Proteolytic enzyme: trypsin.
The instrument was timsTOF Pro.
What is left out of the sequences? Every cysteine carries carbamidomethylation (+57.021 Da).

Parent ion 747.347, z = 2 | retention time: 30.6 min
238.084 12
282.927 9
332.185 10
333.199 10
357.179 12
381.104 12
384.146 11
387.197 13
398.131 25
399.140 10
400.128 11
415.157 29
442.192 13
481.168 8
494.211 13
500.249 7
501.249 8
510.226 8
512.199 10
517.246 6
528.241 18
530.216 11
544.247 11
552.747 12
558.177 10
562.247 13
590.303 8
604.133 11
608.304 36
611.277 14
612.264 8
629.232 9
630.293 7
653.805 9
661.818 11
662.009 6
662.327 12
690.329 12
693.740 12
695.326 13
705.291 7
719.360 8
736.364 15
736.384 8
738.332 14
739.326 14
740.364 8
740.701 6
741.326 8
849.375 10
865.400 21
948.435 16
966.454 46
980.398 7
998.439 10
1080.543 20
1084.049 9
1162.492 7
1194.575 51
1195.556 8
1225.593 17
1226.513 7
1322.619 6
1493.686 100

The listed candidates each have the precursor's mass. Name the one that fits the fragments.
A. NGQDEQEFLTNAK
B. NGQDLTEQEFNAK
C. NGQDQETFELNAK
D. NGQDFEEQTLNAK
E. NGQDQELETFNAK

Select B (NGQDLTEQEFNAK).

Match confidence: 0.99
Annotated peaks: 357.18 is QDL internal, 398.13 is b4-NH3, 415.16 is b4, 500.25 is a5, 510.23 is b5-H2O, 528.24 is b5, 590.30 is y5-H2O, 608.30 is y5, 611.28 is b6-H2O, 612.26 is b6-NH3, 661.82 is y11++, 690.33 is y12++, 736.36 is y6, 738.33 is prec-H2O++, 865.40 is y7, 948.44 is y8-H2O, 966.45 is y8, 1162.49 is b10, 1194.58 is y10, 1322.62 is y11, 1493.69 is prec